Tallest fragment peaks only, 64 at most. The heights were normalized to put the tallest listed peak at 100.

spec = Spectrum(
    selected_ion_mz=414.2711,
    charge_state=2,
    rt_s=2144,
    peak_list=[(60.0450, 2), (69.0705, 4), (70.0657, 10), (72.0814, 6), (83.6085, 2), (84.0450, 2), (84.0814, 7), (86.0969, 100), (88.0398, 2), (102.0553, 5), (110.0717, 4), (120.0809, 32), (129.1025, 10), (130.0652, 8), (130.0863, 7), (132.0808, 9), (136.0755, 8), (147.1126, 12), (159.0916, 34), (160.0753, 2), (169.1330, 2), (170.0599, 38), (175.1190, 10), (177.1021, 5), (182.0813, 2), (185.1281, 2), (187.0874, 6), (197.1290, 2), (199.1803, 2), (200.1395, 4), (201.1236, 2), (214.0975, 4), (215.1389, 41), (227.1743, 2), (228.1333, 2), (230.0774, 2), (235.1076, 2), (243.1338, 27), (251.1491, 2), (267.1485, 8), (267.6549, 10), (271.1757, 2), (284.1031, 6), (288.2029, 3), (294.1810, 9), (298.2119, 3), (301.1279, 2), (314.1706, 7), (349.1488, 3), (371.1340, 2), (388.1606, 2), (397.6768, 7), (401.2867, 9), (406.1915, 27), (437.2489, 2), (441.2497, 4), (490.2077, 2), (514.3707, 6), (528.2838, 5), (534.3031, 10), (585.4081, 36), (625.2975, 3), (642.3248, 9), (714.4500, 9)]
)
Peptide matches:
1. IEAILIR 0.50
2. LEALIIR 0.50
Leucine and isoleucine cannot be told apart here.
Observed mass: 826.528 Da
Fragment ions under the best match: 86.0969: imm. L/I, 215.1389: a2, 585.4081: y5, 243.1338: b2, 175.1190: y1, 714.4500: y6, 401.2867: y3, 314.1706: b3, 514.3707: y4, 102.0553: imm. E, 288.2029: y2, 298.2119: int. AIL, 271.1757: y2-NH3, 199.1803: int. IL-CO, 185.1281: int. AI, 227.1743: int. IL, 84.0450: imm. E-H2O

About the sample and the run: Organism(s): Psylliodes chrysocephalus. Conditions of this sample: material: whole body, adult females (pool of 4). Proteins were proteolysed with trypsin. Spectra were recorded on Q Exactive using HCD fragmentation.